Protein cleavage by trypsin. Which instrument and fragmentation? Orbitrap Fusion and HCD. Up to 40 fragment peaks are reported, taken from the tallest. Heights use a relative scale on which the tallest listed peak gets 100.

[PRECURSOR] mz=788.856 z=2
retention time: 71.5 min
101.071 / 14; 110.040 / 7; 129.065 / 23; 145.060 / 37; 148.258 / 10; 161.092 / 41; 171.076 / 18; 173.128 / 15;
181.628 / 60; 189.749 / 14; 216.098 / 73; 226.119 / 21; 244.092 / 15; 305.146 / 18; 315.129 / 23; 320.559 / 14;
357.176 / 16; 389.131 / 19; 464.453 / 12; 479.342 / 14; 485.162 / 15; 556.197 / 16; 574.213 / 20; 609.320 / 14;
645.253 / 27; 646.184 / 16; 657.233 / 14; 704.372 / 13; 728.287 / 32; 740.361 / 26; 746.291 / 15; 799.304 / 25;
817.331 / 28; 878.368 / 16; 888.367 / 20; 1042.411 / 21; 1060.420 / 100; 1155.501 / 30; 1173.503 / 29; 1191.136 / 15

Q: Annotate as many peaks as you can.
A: y2 +AA = 161.092, y4 +SG = 305.146, b4 = 389.131, b7 +GGA = 574.213, b8 +A = 645.253, b9 +T = 746.291, b10 +A = 817.331, b11 +A = 888.367, b13 +GD = 1060.420, b14 +L = 1173.503, b6-H2O = 485.162, b7-H2O = 556.197, b9-H2O = 728.287, b13-H2O = 1042.411, b14-H2O = 1155.501, int GA-CO = 101.071, int GA = 129.065, int SG = 145.060, int SGA = 216.098, int AGD = 244.092, int AAGD = 315.129, int AGDL = 357.176

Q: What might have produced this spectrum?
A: ASDDGGAATAAGDLVSGAA
Confidence: 0.99